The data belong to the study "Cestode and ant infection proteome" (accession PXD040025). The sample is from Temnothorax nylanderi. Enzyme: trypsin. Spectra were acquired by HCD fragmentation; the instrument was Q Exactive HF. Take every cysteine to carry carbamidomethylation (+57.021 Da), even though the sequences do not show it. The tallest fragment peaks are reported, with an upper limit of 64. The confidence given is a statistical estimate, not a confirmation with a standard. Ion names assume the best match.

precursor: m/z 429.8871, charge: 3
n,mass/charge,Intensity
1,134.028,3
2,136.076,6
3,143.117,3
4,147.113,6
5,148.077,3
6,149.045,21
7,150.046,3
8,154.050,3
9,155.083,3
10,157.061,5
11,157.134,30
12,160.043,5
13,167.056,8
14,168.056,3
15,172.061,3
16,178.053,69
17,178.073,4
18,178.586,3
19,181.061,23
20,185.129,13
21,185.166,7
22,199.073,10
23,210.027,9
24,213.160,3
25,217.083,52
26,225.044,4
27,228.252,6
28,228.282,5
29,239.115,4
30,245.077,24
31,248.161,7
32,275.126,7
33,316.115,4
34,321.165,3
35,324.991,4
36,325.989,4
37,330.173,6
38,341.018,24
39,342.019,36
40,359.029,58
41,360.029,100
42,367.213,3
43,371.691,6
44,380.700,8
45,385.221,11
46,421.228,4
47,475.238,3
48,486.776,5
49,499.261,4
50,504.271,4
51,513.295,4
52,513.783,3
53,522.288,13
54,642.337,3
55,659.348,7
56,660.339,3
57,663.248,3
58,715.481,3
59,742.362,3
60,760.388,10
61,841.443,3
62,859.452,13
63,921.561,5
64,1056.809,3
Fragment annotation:
| m/z | ion |
|---|---|
| 147.113 | y1 +K |
| 248.161 | y2 +T |
| 385.221 | y3 +H |
| 522.288 | y4 +H |
| 659.348 | y5 +H |
| 330.173 | y5++ |
| 760.388 | y6 +T |
| 380.700 | y6++ |
| 859.452 | y7 +V |
| 486.776 | y8++ +I |
| 245.077 | b2 +DE |
| 316.115 | b3 +A |
| 367.213 | y3-H2O |
| 504.271 | y4-H2O |
| 321.165 | y5-H2O++ |
| 371.691 | y6-H2O++ |
| 841.443 | y7-H2O |
| 421.228 | y7-H2O++ |
| 513.295 | y9-H2O++ |
| 513.783 | y9-NH3++ |
| 217.083 | a2 |
What it could be:
1) DEAIVTHHHTK (prob. 0.99)
Mods: none; Elemental formula: C55H86N18O18; Theoretical neutral mass: 1286.6367 Da; Precursor error: +2.1 ppm; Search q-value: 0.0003; Residues the ladder does not order: D1-E2